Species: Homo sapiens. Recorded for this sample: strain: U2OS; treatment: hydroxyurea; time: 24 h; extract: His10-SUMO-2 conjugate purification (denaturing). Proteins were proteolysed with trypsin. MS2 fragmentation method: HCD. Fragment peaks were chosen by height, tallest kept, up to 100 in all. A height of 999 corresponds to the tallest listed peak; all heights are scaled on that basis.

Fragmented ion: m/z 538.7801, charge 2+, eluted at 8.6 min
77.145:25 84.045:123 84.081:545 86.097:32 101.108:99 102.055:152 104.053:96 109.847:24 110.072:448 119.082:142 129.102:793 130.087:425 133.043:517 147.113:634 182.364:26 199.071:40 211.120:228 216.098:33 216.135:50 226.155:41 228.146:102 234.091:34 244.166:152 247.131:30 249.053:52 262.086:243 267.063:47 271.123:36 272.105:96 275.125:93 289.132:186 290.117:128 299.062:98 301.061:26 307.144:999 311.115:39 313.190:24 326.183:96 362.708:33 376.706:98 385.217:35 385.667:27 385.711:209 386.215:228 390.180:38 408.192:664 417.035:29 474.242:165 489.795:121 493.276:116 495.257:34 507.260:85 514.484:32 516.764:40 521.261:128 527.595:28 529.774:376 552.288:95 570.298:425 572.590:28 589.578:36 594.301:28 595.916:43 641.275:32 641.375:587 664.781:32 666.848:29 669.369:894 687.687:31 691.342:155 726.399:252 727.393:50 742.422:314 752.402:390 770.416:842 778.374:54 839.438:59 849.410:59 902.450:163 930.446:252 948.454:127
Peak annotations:
y1	147.113
y2	307.144
y3	408.192
y4	507.260
y6	691.342
y7	778.374
y8	849.410
b2	228.146
b4	386.215
b6	570.298
b7	669.369
b8	770.416
b8 2+	385.711
b9	930.446
y1-H2O	129.102
y1-NH3	130.087
y2-NH3	290.117
y3-H2O	390.180
y5-NH3 2+	289.132
b2-NH3	211.120
b6-H2O	552.288
b7-H2O 2+	326.183
b8-H2O	752.402
b8-H2O 2+	376.706
a7	641.375
a8	742.422
a9	902.450
parent-H2O 2+	529.774
TC(cam)-CO internal	234.091
TC(cam) internal	262.086
immonium K-NH3	84.081
immonium K	101.108
immonium C(cam)	133.043
Top candidate: ARASPSVTC(cam)K
Posterior probability: 99%
Molecular formula: C43H77N15O15S | Theoretical neutral mass: 1075.5444 Da | Precursor error: +1.1 ppm | Intensity explained: 76% | Order not fixed by the main ion series: A1-R2, P5-S6